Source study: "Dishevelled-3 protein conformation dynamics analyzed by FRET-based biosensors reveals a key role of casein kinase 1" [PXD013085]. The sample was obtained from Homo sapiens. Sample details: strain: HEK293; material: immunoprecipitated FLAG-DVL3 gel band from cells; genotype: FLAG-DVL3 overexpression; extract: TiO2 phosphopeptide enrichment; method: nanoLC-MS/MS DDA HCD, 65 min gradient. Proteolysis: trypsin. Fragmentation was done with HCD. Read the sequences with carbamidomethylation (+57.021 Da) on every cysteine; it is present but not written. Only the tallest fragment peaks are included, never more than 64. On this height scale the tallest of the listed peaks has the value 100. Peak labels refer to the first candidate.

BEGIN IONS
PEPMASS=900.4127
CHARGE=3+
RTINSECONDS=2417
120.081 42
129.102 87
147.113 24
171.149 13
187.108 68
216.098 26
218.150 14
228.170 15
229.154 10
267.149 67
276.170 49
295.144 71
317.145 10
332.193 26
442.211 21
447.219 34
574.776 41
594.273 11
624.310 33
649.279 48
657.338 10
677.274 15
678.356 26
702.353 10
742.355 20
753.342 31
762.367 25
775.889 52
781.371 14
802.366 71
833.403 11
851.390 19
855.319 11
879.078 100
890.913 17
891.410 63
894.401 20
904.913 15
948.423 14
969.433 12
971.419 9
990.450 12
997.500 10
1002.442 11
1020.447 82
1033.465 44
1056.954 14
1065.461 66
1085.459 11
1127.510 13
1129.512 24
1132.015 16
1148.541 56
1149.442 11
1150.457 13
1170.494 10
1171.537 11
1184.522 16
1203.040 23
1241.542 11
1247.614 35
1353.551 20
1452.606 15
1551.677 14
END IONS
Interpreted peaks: y1 = 147.113 | y2 = 218.150 | y3 = 332.193 | y4 = 447.219 | y6 = 649.279 | y7 = 762.367 | y8 = 891.410 | y9 = 1020.447 | y10 = 1148.541 | y10^2 = 574.776 | y11 = 1247.614 | y11^2 = 624.310 | y13^2 = 702.353 | y14^2 = 775.889 | y15^2 = 833.403 | y16^2 = 890.913 | y17^2 = 948.423 | y19^2 = 1065.461 | y20^2 = 1129.512 | y20^3 = 753.342 | y21^2 = 1203.040 | y21^3 = 802.366 | y22^3 = 851.390 | b2 = 295.144 | b3 = 442.211 | b5 = 657.338 | b9 = 1149.442 | b11 = 1353.551 | b11^2 = 677.274 | b12 = 1452.606 | b13 = 1551.677 | b15^2 = 904.913 | b16^2 = 969.433 | b20^2 = 1184.522 | b21^2 = 1241.542 | y1-H2O = 129.102 | y9-H2O = 1002.442 | y19-CH4SO^2 = 1033.465 | y19-NH3^2 = 1056.954 | b9-CH4SO = 1085.459 | a2 = 267.149 | p-CH4SO^3 = 879.078 | p-H2O^3 = 894.401 | internal VK = 228.170 | internal FK = 276.170 | immonium F = 120.081
Sequence: FFFKSM[Oxidation]DDDFGVVKEEISDDNAK 0.99
Theoretical neutral mass: 2698.2109 Da; Explained intensity: 83%; Backbone bonds with an ion: 21 of 22; Protein's organism: Homo sapiens; Observed mass: 2698.216 Da; Residues the ladder does not order: S18-D19